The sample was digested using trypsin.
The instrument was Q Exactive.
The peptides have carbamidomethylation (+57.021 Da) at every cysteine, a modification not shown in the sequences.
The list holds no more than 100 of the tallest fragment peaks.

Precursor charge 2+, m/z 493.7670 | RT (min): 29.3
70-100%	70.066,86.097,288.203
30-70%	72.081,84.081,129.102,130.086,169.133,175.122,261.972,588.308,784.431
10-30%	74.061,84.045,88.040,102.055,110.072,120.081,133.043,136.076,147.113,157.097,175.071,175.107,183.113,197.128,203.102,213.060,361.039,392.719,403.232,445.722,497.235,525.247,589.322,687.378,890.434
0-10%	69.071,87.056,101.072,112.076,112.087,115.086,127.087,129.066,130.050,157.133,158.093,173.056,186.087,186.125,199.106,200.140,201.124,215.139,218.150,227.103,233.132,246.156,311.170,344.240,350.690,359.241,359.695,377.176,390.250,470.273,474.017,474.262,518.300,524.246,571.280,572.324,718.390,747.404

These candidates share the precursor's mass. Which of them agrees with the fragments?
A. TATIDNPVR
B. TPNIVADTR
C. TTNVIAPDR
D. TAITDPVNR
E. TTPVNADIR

E
Tally of matched b and y ions: 1 for A, 2 for B, 4 for C, 1 for D and 8 for E.

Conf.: 99%
Annotated peaks: 288.203 [y2] | 403.232 [y3] | 474.262 [y4] | 588.308 [y5] | 687.378 [y6] | 784.431 [y7] | 392.719 [y7^2] | 203.102 [b2] | 158.093 [y1-17] | 571.280 [y5-17] | 74.061 [a1] | 175.107 [a2] | 169.133 [int(PV-28)] | 186.087 [int(NA)] | 197.128 [int(PV)] | 199.106 [int(TP)] | 311.170 [int(PVN)] | 497.235 [int(PVNAD)] | 70.066 [imm P] | 72.081 [imm V] | 86.097 [imm L/I] | 87.056 [imm N] | 88.040 [imm D] | 112.087 [imm R-17]